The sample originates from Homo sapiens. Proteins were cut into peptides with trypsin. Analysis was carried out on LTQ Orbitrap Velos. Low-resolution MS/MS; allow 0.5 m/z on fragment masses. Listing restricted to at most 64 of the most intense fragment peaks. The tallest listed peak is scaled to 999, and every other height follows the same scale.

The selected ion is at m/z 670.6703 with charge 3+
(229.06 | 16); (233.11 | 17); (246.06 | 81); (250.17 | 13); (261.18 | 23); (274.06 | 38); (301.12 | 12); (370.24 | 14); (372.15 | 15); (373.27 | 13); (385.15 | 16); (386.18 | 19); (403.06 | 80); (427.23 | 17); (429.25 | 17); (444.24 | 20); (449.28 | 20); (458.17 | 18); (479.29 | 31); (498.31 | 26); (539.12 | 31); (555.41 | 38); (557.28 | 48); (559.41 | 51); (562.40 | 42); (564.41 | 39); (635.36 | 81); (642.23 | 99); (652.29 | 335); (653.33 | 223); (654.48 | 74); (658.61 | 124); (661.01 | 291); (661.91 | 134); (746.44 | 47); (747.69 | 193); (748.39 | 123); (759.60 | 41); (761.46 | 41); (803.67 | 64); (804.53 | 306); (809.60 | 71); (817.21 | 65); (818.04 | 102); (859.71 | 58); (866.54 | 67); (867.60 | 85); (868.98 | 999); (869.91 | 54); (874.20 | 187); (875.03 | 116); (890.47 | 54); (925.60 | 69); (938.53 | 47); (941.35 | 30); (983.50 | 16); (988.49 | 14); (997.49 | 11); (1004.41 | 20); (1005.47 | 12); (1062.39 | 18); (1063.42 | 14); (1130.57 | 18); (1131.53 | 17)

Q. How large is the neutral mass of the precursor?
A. Result 2008.989 Da; calc: (m/z − 1.00728) × 3.

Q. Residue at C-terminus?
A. Lysine, written K.

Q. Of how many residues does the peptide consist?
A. Residue count: 16.

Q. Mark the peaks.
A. 246.06 a2, 274.06 b2, 403.06 b3 or y6^2+, 498.31 b4-H2O, 557.28 y4, 559.41 y9^2+, 635.36 a5, 652.29 b11-H2O^2+, 746.44 b6-H2O, 747.69 y12^2+, 804.53 y6 or y13^2+, 868.98 y14^2+, 925.60 y15^2+, 1004.41 y8, 1005.47 y8 isotope

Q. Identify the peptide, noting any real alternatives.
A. C[Carbamidomethyl]LELFTELAEDK[Label:2H(4)]ENYK[Label:2H(4)] [secure, 99%]

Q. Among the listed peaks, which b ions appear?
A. b2.

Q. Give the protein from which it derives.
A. Heat shock protein HSP 90-alpha (HSP90AA1, P07900), residues 420 to 435.